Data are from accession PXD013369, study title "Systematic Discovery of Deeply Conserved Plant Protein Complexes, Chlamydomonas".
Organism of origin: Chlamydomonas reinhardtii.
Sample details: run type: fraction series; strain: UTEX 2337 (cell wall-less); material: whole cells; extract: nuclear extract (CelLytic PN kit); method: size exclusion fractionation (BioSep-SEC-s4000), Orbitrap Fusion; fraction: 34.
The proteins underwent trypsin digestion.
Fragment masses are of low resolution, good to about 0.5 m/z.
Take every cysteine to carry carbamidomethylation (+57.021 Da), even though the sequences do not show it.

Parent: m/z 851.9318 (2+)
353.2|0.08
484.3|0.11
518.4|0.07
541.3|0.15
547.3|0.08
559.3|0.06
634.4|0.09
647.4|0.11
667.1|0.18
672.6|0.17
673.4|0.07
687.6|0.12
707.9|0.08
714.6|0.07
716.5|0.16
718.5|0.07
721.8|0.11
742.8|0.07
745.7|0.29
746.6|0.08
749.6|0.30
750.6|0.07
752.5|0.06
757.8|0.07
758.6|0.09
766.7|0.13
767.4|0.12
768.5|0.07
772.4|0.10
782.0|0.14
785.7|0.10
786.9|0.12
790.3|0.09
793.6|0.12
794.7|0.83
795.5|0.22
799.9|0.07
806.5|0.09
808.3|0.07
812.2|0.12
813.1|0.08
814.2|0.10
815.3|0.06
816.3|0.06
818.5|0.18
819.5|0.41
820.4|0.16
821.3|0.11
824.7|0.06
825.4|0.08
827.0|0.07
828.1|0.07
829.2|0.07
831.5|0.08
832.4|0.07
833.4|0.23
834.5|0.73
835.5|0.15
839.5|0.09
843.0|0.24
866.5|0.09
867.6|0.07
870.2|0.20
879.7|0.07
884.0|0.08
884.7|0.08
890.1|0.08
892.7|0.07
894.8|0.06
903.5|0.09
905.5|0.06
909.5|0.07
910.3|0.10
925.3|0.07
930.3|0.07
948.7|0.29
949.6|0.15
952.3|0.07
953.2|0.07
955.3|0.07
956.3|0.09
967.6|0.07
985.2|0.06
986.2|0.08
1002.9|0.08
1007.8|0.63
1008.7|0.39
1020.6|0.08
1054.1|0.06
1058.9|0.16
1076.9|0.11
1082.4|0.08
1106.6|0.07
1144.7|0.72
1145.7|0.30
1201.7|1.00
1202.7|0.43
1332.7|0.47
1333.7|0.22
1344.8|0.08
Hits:
1) VATVMGPEVTAEELTR - 0.99
Modified residues: none | Chemical formula: C72H123N19O26S | Calculated monoisotopic mass: 1701.8607 Da | Mass error: -6.9 ppm | Share of listed intensity explained: 34% | Cleavages seen: 8 of 15 | Protein match: DNA damage-binding protein 1 (CHLRE_10g432000v5, A0A2K3D9X5) | Residues: 1217-1232 | Organism: Chlamydomonas reinhardtii | Residues the ladder does not order: V1-T3, P7-V9, E13-R16
Fragment matches: 353.2: b4-H2O | 484.3: b5-H2O | 518.4: y4 | 541.3: b6-H2O | 559.3: b6 | 647.4: y5 | 667.1: y12(2+) | 716.5: y13(2+) | 718.5: y6 | 767.4: b8-H2O or y14(2+) | 819.5: y7 | 820.4: y7+i | 843.0: prec-H2O(2+) | 866.5: b9-H2O | 967.6: b10-H2O | 1144.7: y10 | 1145.7: y10+i | 1201.7: y11 | 1202.7: y11+i | 1332.7: y12 | 1333.7: y12+i